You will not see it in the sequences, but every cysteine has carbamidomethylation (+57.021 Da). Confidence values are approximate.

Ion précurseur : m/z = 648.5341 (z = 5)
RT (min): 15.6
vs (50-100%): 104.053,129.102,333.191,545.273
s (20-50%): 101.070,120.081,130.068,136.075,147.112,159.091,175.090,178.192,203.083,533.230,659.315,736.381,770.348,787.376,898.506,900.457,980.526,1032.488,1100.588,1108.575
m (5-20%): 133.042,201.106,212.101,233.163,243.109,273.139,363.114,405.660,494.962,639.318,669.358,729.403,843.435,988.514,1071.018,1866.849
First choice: MACGLGGKLVLPMIKEHIMQMLQNPDWK
Confidence: 90%
Modifications: only the fixed ones; Monoisotopic mass: 3237.6357 Da; Mass error: -0.5 ppm; Order taken from the database: M1-A2, G4-L11, P12-M21, P25-D26
Ions assigned: 101.070 (Imm-Q) | 104.053 (Imm-M) | 129.102 (y(1)-H2O) | 133.042 (Imm-C(cam)) | 147.112 (y(1)) | 159.091 (Imm-W) | 175.090 (a(2)) | 203.083 (b(2)) | 212.101 (int. NP) | 243.109 (int. QN) | 273.139 (y(4)^2) | 333.191 (y(2)) | 363.114 (b(3)) | 545.273 (y(4)) | 659.315 (y(5)) | 736.381 (int. PMIKEH) | 770.348 (y(6)-NH3) | 787.376 (y(6)) | 900.457 (y(7)) | 1100.588 (b(11))

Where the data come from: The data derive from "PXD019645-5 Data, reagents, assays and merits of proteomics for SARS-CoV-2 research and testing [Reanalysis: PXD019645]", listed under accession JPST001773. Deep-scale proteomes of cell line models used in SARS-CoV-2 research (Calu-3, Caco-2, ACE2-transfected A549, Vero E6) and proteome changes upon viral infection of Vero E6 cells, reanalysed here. Digest: trypsin. Instrument = Orbitrap Fusion Lumos.